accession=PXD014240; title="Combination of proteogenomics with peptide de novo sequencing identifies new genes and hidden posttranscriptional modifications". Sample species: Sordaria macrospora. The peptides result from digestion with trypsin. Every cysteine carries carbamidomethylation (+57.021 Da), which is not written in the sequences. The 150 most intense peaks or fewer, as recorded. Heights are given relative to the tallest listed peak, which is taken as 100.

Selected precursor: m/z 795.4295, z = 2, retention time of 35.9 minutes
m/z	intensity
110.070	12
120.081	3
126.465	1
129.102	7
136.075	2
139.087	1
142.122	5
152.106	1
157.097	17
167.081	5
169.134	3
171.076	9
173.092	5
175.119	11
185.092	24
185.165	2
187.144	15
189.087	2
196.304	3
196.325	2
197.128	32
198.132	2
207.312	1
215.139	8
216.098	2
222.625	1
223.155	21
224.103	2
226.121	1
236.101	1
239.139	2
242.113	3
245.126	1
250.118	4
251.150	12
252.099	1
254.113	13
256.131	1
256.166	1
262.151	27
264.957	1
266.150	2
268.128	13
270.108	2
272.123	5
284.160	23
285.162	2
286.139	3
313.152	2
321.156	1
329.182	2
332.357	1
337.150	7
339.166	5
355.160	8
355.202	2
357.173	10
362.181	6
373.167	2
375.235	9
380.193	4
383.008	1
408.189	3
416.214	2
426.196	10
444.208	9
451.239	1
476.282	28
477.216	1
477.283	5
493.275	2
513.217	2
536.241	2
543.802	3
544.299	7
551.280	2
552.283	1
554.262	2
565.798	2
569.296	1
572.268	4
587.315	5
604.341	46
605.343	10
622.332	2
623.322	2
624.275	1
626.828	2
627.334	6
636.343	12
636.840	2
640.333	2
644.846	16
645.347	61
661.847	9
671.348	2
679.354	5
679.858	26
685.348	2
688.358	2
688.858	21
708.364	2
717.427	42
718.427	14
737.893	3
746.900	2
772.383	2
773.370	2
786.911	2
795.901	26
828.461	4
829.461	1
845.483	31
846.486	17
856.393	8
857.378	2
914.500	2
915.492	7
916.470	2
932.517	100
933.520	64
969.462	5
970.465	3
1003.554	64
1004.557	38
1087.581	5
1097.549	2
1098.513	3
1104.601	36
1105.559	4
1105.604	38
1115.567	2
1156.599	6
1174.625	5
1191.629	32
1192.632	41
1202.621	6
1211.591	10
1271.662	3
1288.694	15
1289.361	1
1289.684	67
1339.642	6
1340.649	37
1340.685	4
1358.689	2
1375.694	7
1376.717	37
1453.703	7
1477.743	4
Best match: LTSPSTASQIQTISR
Probability correct: 0.99
Monoisotopic mass: 1588.8420 Da
Matched intensity: 61%
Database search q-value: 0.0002
Taxon: Sordaria macrospora
Residues the ladder does not order: L1-T2
Assignments: [(157.10, "internal SP-CO"), (167.08, "internal SP-H2O"), (171.08, "internal TS-H2O"), (173.09, "internal TA"), (175.12, "y(1)+"), (185.09, "internal SP"), (187.14, "a(2)+"), (189.09, "internal TS"), (197.13, "b(2)-H2O+"), (198.13, "b(2)-H2O+ isotope"), (215.14, "b(2)+"), (216.10, "internal SQ"), (245.13, "y(2)-NH3+"), (254.11, "internal SPS-H2O"), (262.15, "y(2)+"), (268.13, "internal TSP-H2O"), (272.12, "internal SPS"), (284.16, "b(3)-H2O+"), (285.16, "b(3)-H2O+ isotope"), (286.14, "internal TSP"), (329.18, "internal SQI"), (375.24, "y(3)+"), (444.21, "internal PSTAS"), (476.28, "y(4)+"), (477.28, "y(4)+ isotope"), (493.28, "y(9)-H2O++"), (543.80, "y(10)-H2O++"), (569.30, "b(6)-H2O+"), (572.27, "internal PSTASQ"), (587.32, "y(5)-NH3+"), (604.34, "y(5)+"), (605.34, "y(5)+ isotope"), (640.33, "b(7)-H2O+"), (644.85, "y(12)++"), (679.35, "y(13)-H2O++"), (688.36, "y(13)++"), (717.43, "y(6)+"), (718.43, "y(6)+ isotope"), (786.91, "p-NH3++"), (828.46, "y(7)-NH3+"), (829.46, "y(7)-NH3+ isotope"), (845.48, "y(7)+"), (846.49, "y(7)+ isotope"), (914.50, "y(8)-H2O+"), (915.49, "y(8)-NH3+"), (932.52, "y(8)+"), (933.52, "y(8)+ isotope"), (1003.55, "y(9)+"), (1004.56, "y(9)+ isotope"), (1087.58, "y(10)-NH3+"), (1097.55, "b(11)-NH3+"), (1104.60, "y(10)+"), (1105.60, "y(10)+ isotope"), (1191.63, "y(11)+"), (1192.63, "y(11)+ isotope"), (1271.66, "y(12)-NH3+"), (1288.69, "y(12)+"), (1358.69, "y(13)-NH3+")]